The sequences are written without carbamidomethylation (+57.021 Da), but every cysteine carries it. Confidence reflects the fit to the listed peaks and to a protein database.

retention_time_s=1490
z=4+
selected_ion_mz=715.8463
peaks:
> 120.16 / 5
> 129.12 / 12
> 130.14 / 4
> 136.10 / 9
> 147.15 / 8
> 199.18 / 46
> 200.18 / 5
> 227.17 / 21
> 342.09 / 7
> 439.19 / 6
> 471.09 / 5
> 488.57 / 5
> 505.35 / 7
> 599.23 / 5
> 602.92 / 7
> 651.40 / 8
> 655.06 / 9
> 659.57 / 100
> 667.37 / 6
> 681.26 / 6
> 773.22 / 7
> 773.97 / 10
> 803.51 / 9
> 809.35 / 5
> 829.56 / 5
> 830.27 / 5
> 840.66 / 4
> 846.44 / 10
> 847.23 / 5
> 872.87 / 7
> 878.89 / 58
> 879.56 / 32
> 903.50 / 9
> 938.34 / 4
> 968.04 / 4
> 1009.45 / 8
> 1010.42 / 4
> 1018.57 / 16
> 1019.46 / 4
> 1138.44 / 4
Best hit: LLPEDEKTEFIDEYEAEKLEYEK (99%)
Modified residues: none
Molecular formula: C129H194N26O47
Theoretical neutral mass: 2859.3590 Da
Matched intensity: 53%
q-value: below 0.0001
Protein: Brahma-associated protein 111kD (Bap111, Q9BIW6)
Protein positions: 129-151
Order not fixed by the main ion series: D5-K7, F10-I11, D12-E13, Y14-E15, L19-E20, Y21-E22
Matched peaks: 147.15 y1; 439.19 y3; 681.26 y5; 809.35 y6; 938.34 y7; 1009.45 y8; 505.35 y8(2+); 651.40 y10(2+); 773.22 y12(2+); 903.50 y14(2+); 968.04 y15(2+); 1018.57 y16(2+); 803.51 y19(3+); 846.44 y20(3+); 878.89 y21(3+); 227.17 b2; 129.12 y1-H2O; 199.18 a2; 120.16 imm. F; 136.10 imm. Y; 1010.42 y8 isotope

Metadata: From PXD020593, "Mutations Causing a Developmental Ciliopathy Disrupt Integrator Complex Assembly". Organisms in this study: Drosophila melanogaster and Homo sapiens. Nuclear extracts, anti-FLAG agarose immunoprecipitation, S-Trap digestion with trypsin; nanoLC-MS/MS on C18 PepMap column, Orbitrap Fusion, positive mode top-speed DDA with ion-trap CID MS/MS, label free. Experimental condition: strain: S2. Cleavage enzyme: trypsin. Instrument | Orbitrap Fusion. MS2 resolution: low (0.5 m/z tolerance).